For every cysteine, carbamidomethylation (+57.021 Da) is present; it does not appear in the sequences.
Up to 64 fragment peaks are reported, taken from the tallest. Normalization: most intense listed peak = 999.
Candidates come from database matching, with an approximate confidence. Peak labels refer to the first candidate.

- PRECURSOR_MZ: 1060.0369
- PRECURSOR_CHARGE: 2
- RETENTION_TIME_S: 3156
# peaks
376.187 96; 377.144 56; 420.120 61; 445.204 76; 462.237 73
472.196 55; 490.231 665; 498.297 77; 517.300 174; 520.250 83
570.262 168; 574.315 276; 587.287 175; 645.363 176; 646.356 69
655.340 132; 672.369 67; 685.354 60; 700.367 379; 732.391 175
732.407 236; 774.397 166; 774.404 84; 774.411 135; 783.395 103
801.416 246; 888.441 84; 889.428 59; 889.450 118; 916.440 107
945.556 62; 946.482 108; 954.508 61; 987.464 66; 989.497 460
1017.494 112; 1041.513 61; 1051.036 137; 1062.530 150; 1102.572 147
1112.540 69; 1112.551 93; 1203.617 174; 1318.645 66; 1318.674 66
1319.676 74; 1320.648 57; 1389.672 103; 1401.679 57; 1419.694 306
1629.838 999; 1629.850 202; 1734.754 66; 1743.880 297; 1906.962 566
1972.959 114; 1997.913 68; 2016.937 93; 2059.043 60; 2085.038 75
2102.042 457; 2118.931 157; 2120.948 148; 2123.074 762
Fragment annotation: y4 = 517.300; y5 = 574.315; y6 = 645.363; y7 = 774.397; y8 = 888.441; y9 = 989.497; y10 = 1102.572; y11 = 1203.617; y12 = 1318.645; y13 = 1419.694; y15 = 1629.838; y16 = 1743.880; b3 = 376.187; b4 = 490.231; b5 = 587.287; b6 = 700.367; b7 = 801.416; b8 = 916.440; b9 = 1017.494; b18 = 1972.959; y13-H2O = 1401.679; b5-NH3 = 570.262; b7-H2O = 783.395; b10-H2O = 1112.551; a4 = 462.237; a6 = 672.369; p-H2O(2+) = 1051.036; int(DFN) = 377.144
Sequence: LDFNPITDTLTNEAGEQIK (confident, 99%)
Mods: none; Precursor mass error: +5.3 ppm; Cleavages seen: 14 of 18; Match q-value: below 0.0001; Measured neutral mass: 2118.059 Da; Order not shown by the fragments: L1-F3, E16-I18

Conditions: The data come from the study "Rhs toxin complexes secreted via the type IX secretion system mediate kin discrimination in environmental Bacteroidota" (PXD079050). Species: Chryseobacterium nematophagum. Sample details: material: culture supernatant (secreted proteins); time: overnight culture; extract: TCA precipitation. The digest was prepared with trypsin. The mass spectrometer was timsTOF HT.